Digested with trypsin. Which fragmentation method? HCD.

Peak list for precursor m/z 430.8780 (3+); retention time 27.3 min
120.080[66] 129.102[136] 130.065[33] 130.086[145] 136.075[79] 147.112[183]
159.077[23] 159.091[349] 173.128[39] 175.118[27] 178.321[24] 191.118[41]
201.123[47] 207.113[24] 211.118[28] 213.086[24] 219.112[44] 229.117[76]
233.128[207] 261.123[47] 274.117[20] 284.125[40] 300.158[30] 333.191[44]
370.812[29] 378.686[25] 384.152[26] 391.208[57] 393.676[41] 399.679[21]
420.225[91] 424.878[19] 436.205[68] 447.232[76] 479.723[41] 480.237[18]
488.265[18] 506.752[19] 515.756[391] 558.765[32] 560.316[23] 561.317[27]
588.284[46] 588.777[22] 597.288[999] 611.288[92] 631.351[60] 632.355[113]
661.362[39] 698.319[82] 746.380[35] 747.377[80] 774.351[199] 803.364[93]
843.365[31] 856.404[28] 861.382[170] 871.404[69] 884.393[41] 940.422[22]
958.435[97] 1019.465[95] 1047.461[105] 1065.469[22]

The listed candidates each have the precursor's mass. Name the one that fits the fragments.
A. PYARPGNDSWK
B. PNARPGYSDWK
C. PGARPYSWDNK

A
For the b and y ions, the match counts are 13 for A, 7 for B and 2 for C.

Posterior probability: 99%
Fragment matches:
ion	m/z
y1-H2O	129.102
y1-NH3	130.086
Imm-Y	136.075
y1	147.112
Imm-W	159.091
a2	233.128
b2	261.123
int. SW	274.117
y2	333.191
int. PGND	384.152
int. YAR	391.208
y7-NH3^2+	393.676
y3	420.225
precursor-H2O^3+	424.878
b8^2+	436.205
b9^2+	479.723
y8^2+	480.237
b4	488.265
y9-H2O^2+	506.752
y9^2+	515.756
y10-H2O^2+	588.284
y10-NH3^2+	588.777
y10^2+	597.288
y7	803.364
b8	871.404
b9-H2O	940.422
b9	958.435